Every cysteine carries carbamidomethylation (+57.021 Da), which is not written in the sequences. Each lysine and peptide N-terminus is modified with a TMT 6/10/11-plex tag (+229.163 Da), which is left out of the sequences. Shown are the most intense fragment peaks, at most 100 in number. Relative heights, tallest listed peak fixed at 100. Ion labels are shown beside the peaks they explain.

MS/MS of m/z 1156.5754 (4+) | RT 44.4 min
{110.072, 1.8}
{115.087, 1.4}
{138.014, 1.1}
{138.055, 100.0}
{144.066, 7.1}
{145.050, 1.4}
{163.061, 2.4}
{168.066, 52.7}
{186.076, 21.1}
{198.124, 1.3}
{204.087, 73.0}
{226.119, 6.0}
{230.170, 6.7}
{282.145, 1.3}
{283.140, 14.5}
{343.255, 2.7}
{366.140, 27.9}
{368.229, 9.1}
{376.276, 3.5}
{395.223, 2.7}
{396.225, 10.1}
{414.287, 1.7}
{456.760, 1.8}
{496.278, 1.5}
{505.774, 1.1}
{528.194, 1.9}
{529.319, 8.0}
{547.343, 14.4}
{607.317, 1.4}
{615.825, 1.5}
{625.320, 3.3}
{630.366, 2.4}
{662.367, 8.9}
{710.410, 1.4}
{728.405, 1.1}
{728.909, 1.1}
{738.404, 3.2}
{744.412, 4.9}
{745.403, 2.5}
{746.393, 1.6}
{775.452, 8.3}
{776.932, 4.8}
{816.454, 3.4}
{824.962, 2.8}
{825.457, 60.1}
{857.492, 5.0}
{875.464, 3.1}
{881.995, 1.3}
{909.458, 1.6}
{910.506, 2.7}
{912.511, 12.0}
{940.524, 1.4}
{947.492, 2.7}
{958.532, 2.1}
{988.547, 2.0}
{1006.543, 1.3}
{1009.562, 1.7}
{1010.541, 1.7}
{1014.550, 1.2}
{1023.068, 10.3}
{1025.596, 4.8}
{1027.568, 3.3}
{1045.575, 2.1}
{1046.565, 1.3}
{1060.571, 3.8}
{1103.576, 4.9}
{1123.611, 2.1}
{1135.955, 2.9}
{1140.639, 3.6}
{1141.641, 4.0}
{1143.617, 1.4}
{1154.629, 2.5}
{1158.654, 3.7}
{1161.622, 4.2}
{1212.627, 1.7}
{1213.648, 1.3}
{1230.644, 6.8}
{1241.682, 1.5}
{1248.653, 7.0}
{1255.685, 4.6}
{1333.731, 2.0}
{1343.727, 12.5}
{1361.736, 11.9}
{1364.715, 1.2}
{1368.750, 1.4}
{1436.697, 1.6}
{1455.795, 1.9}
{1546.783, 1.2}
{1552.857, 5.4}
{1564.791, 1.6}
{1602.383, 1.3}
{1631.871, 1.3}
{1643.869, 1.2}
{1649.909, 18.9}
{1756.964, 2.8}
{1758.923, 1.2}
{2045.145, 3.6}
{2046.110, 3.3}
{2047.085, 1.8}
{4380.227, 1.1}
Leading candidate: unassigned

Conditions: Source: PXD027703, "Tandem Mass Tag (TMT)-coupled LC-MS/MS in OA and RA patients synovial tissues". Species of origin: Homo sapiens. Experimental condition: run type: fraction series; material: synovial tissue; mixed groups: rheumatoid arthritis pools and osteoarthritis pools; extract: high pH reversed-phase peptide fraction. Cleaved with trypsin. Spectra were recorded on Q Exactive using HCD fragmentation.